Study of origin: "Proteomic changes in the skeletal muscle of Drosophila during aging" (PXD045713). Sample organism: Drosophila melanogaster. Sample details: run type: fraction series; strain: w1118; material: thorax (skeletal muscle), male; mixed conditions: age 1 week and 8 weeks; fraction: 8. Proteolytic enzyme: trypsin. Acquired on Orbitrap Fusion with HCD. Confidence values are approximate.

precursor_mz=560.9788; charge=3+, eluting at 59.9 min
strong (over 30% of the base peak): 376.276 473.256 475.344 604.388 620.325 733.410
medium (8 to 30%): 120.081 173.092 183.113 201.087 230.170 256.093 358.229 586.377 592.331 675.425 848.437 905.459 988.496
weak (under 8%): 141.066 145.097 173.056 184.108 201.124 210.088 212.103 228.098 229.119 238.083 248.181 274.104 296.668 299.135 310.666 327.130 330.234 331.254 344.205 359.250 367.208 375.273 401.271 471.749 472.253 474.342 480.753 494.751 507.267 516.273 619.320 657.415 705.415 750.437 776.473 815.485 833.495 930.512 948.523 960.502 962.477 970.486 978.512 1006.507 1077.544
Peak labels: 620.325 b3; 376.276 y1; 473.256 b2; 475.344 y2; 604.388 y3; 733.410 b4; 848.437 b5; 675.425 y4; 230.170 cleaved tag; 905.459 b6; 988.496 b7-H2O; 120.081 Imm-F; 256.093 int DGT-H2O; 586.377 y3-H2O; 592.331 a3; 358.229 b1; 201.087 int AE; 173.092 int TA; 705.415 a4; 229.119 int ID; 1006.507 b7; 978.512 a7; 330.234 a1; 948.523 y7; 145.097 int TA-CO; 833.495 y6; 201.124 int ID-CO; 173.056 int DG; 930.512 y7-H2O; 274.104 int DGT; 359.250 y1-NH3; 1077.544 b8; 815.485 y6-H2O; 657.415 y4-H2O; 776.473 y5
Proposed sequence: (+229.16)-QDFIDGTAEVK(+229.16)
Probability correct: 99%
Alternative assignments: none in contention
Elemental formula: C69[13C]8H123N15[15N]2O24; Matched intensity: 89%; Bonds covered: 10 of 10; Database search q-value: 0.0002; Species: Drosophila melanogaster; Neutral mass: 1679.915 Da; Residues whose order the peaks leave open: none